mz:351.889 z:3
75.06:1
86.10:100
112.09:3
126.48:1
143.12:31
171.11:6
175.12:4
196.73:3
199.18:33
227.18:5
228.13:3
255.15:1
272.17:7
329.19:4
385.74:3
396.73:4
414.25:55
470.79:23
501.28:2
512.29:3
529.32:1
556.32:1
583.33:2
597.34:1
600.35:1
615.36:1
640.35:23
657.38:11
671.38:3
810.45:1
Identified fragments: 86.10 L/I immonium; 414.25 y8²⁺; 199.18 a2; 143.12 LG-CO internal; 470.79 y9²⁺; 640.35 y6-NH3; 657.38 y6; 272.17 y2; 171.11 LG internal; 227.18 b2; 329.19 y6²⁺; 175.12 y1; 228.13 GIG internal; 512.29 y4-NH3; 385.74 y7²⁺; 112.09 R-NH3 immonium; 583.33 y5-NH3; 810.45 y8-NH3; 529.32 y4; 255.15 y2-NH3; 600.35 y5
Putative IDs:
#1 LLGIGATRPR, probability 99%
Chemical formula: C46H84N16O12
Matched intensity: 94%
Cleavages seen: 8 of 9
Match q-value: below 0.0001

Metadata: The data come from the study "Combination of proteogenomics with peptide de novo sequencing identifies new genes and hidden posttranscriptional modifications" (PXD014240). The sample comes from Sordaria macrospora. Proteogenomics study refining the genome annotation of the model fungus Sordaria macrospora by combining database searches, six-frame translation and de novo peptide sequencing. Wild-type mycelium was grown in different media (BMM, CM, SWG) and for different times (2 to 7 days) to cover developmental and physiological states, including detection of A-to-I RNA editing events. The digest was prepared with trypsin.